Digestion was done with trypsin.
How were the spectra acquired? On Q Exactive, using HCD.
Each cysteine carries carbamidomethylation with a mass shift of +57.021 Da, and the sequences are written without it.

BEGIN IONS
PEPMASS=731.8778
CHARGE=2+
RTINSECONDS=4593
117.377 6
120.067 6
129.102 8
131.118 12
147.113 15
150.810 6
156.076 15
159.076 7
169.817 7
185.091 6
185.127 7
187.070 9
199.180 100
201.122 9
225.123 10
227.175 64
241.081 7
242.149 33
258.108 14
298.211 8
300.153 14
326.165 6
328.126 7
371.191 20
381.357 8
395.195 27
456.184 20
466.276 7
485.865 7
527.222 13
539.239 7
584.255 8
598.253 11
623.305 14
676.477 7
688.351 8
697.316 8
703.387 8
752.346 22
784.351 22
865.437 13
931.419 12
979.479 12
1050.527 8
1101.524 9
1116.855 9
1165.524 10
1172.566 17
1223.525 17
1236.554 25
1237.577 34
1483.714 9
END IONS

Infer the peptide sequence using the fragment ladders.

The precursor is at m/z 731.8778, its charge is 2+, and its neutral mass is 1461.741 Da.

Reading the y ions from the C-terminus, with water plus a proton (19.018) as the start:
y1 147.113: +128.095 = K
y3 395.195: +248.082 = perhaps M(+15.99) + T (order unknown)
y5 623.305: +228.110 = perhaps D + L/I, or E + V, or M + P (order unknown)
y6 752.346: +129.041 = E
y7 865.437: +113.091 = L/I
y8 979.479: +114.042 = N
y9 1050.527: +71.048 = A
From the final y ion to the whole peptide (MH+): 412.22 = a stretch of undetermined residues

b series (read from the N-terminus; start 1.007, a proton):
b2 227.175: +226.168 = perhaps L/I + L/I
b3 298.211: +71.036 = A

Between the cleavages of b 298.211 and y 1050.527, by the precursor mass: 115.02 = D

From these steps alone: {226.168}ADANLE{228.110}{248.082}K. L = Leu or Ile.

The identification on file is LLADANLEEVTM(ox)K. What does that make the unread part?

LL accounts for the 226.168 gap (calc. 226.168).
EV accounts for the 228.110 gap (calc. 228.111).
TM(ox) accounts for the 248.082 gap (calc. 248.083).
Total: 1461.738 Da calculated, 1461.741 Da from the precursor.

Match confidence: secure
Annotated peaks: y1-H2O 129.102, y1 147.113, internal AD-CO 159.076, internal LA 185.127, internal AD 187.070, a2 199.180, internal VT 201.122, b2 227.175, internal ADA 258.108, b3 298.211, internal LAD 300.153, y3 395.195, y5 623.305, y6-CH4SO 688.351, y6 752.346, y7 865.437, y8 979.479, y9 1050.527, y10 1165.524, y11 1236.554
Probable co-eluting peptide: LQEYFSVAAGAGDH (2+), giving y1 156.076, b2 242.149, y3 328.126, b3 371.191, y5 456.184, y6 527.222, y7 598.253, y9 784.351, y10 931.419, y12 1223.525